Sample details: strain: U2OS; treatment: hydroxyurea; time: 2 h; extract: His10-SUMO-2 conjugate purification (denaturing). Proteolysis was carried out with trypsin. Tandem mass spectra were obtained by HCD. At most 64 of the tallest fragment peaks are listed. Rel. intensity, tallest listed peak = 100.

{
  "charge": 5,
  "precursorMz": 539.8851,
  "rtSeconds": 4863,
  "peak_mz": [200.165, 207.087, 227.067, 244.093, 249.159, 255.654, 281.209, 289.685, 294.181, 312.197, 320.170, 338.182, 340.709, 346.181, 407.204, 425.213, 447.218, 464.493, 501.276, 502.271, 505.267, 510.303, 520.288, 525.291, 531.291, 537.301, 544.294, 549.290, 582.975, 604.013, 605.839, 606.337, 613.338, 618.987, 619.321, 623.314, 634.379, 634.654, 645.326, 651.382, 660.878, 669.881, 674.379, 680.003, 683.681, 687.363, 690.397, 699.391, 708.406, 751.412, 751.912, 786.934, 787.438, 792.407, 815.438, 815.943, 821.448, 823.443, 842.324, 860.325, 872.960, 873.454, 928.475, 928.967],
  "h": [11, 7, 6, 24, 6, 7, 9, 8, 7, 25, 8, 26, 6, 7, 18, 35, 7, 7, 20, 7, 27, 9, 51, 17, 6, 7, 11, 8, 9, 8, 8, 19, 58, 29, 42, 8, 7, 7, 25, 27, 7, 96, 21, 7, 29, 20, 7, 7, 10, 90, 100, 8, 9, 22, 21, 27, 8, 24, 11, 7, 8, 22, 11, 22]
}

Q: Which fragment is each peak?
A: 674.379 -> y5 | 821.448 -> y6 | 613.338 -> y9++ | 669.881 -> y10++ | 751.412 -> y11++ | 501.276 -> y11+++ | 786.934 -> y12++ | 815.438 -> y13++ | 872.960 -> y14++ | 338.182 -> b3 | 425.213 -> b4 | 651.382 -> b6 | 708.406 -> b7 | 823.443 -> b8 | 531.291 -> y8-NH3++ | 660.878 -> y10-H2O++ | 928.475 -> y15-NH3++ | 320.170 -> b3-H2O | 407.204 -> b4-H2O | 520.288 -> b5-H2O | 690.397 -> b7-H2O | 928.967 -> b17-H2O++ | 244.093 -> DQ internal | 751.912 -> y11++ 13C | 787.438 -> y12++ 13C | 815.943 -> y13++ 13C

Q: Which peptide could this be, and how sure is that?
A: SLHSLLGDQDGAYLFRTFLEREK (0.99)

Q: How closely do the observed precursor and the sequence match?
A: A theoretical m/z of 539.8826 puts the error at +4.7 ppm.